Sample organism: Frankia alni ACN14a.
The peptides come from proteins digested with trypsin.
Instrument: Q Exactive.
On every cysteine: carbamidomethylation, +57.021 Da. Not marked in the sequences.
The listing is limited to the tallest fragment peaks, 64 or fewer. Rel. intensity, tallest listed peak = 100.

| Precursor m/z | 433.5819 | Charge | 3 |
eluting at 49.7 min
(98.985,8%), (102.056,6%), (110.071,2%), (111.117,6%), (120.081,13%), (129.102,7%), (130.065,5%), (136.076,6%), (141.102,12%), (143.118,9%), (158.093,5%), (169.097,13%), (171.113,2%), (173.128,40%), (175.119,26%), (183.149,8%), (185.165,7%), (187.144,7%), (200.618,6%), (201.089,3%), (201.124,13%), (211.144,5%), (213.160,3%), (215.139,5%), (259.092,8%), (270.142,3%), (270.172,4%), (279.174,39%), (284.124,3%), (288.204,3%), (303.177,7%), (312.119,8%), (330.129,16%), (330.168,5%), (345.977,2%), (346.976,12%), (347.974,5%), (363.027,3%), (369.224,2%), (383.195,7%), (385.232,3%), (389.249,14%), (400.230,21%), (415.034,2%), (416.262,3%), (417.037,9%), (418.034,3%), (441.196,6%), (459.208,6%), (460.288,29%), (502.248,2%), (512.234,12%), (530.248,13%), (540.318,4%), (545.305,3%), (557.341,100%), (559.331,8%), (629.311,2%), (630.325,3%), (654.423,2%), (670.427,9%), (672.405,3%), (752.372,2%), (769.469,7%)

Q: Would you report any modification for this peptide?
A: No modifications to list.

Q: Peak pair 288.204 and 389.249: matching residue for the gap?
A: Subtraction gives 101.045, which matches the residue mass of threonine (T) (101.048).

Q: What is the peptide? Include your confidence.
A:
1) SIEEAVLPATLR: confident

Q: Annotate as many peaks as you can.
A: 175.119 [y1] | 288.204 [y2] | 389.249 [y3] | 460.288 [y4] | 557.341 [y5] | 279.174 [y5(2+)] | 670.427 [y6] | 201.124 [b2] | 330.168 [b3] | 459.208 [b4] | 530.248 [b5] | 629.311 [b6] | 158.093 [y1-NH3] | 540.318 [y5-NH3] | 270.172 [y5-H2O(2+)] | 441.196 [b4-H2O] | 512.234 [b5-H2O] | 173.128 [a2] | 502.248 [a5] | 141.102 [int PA-CO] | 143.118 [int AV-CO] | 169.097 [int PA] | 171.113 [int AV] | 183.149 [int LP-CO] | 185.165 [int VL-CO] | 187.144 [int TL-CO] | 201.089 [int EA] | 211.144 [int LP] | 213.160 [int VL] | 215.139 [int TL] | 259.092 [int EE] | 312.119 [int EEA-H2O] | 330.129 [int EEA] | 102.056 [immonium E]